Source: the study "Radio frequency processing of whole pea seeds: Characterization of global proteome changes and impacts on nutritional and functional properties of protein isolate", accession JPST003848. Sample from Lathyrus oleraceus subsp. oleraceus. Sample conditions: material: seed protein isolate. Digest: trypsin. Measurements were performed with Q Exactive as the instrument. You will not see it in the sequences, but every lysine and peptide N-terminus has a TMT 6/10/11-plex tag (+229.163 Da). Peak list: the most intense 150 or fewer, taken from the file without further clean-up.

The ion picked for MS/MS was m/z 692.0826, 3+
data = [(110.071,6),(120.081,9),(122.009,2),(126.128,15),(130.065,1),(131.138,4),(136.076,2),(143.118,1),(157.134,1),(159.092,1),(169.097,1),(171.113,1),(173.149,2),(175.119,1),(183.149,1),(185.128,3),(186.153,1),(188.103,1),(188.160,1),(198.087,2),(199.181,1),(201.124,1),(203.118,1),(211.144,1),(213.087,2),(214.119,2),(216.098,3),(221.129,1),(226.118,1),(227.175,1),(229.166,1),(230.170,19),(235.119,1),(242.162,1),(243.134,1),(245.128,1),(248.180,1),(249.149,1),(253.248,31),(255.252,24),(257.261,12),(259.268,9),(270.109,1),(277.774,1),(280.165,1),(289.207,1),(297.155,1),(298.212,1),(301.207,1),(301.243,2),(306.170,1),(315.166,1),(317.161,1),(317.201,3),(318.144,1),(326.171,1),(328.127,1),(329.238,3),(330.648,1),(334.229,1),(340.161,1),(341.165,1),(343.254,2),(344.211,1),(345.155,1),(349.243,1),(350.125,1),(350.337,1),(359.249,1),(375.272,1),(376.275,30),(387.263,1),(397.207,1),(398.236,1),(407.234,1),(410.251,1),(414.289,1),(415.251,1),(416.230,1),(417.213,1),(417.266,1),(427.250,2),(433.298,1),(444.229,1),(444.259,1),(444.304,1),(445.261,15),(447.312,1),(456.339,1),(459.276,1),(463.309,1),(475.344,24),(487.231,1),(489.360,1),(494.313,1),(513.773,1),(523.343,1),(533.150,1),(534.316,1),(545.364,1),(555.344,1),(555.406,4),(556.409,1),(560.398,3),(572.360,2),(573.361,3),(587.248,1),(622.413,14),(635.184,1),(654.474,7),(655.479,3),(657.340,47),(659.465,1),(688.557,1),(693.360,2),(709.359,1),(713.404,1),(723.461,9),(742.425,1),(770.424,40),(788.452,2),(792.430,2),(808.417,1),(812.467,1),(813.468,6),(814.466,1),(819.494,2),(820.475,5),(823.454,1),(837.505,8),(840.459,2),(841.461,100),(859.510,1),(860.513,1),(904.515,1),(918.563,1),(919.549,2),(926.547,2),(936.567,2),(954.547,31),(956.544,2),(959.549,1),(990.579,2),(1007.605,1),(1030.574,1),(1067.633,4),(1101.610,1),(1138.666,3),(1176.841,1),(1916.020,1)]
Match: SQPDLAILAVNTFVK, very strong, 99%
Chemical formula: C90[13C]8H162N20[15N]2O26
Error: +1.0 ppm
Intensity explained: 70%
Backbone bonds with an ion: 13 of 14
Residues whose order the peaks leave open: P3-D4
Fragment matches:
841.461 b(6)
657.340 b(4)
770.424 b(5)
954.547 b(7)
376.275 y(1)
475.344 y(2)
230.170 cleaved tag
445.261 b(2)
126.128 reporter
622.413 y(3)
723.461 y(4)
120.081 Imm-F
837.505 y(5)
813.468 a(6)
820.475 y(5)-NH3
131.138 reporter
1067.633 b(8)
1138.666 b(9)
317.201 b(1)
216.098 internal NT
185.128 internal LA
936.567 y(6)
198.087 internal NT-H2O
926.547 a(7)
819.494 y(5)-H2O
213.087 internal PD
919.549 y(6)-NH3
990.579 y(7)-NH3
214.119 internal VN
427.250 b(2)-H2O
297.155 internal VNT-H2O
157.134 internal LA-CO
326.171 internal PDL
227.175 internal IL
143.118 internal AV-CO
199.181 internal IL-CO
226.118 internal QP
1007.605 y(7)
742.425 a(5)
171.113 internal AV
188.103 internal NT-CO
918.563 y(6)-H2O
417.266 a(2)
315.166 internal VNT
397.207 internal PDLA
823.454 b(6)-H2O
359.249 y(1)-NH3
814.466 a(6) 13C
298.212 internal LAI
289.207 a(1)
410.251 y(5)-H2O 2+